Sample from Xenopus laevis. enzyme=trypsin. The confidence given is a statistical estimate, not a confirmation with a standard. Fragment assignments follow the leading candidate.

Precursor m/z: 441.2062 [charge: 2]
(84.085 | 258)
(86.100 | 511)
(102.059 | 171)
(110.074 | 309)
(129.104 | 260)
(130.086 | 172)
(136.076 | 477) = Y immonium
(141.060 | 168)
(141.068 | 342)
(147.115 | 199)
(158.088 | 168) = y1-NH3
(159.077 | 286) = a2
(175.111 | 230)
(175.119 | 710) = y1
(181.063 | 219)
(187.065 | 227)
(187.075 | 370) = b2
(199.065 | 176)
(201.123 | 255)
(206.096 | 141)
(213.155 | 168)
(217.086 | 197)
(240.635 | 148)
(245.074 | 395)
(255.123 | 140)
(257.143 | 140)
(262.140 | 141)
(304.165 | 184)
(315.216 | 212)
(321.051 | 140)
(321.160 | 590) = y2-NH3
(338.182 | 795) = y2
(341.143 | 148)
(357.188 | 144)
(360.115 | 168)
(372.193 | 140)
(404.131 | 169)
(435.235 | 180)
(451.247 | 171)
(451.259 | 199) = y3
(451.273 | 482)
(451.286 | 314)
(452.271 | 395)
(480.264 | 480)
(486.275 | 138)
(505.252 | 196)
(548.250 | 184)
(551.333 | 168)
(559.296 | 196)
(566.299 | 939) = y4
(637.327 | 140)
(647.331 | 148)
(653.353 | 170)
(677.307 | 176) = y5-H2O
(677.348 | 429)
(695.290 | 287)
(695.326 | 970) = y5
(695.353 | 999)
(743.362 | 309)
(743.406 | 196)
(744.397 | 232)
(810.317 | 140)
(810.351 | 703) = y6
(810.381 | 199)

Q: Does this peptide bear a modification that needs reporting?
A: No, there is none to report.

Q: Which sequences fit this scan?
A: ADEDLYR
Estimated confidence: 99%

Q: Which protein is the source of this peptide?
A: Receptor-type tyrosine-protein phosphatase kappa (ptprk.L, A0A8J1KNF7), residues 257 to 263 (other genes whose proteins hold it: 1).

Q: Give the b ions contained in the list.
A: b2.

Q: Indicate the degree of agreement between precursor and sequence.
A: The theoretical m/z is 441.2036, which gives an error of +5.9 ppm.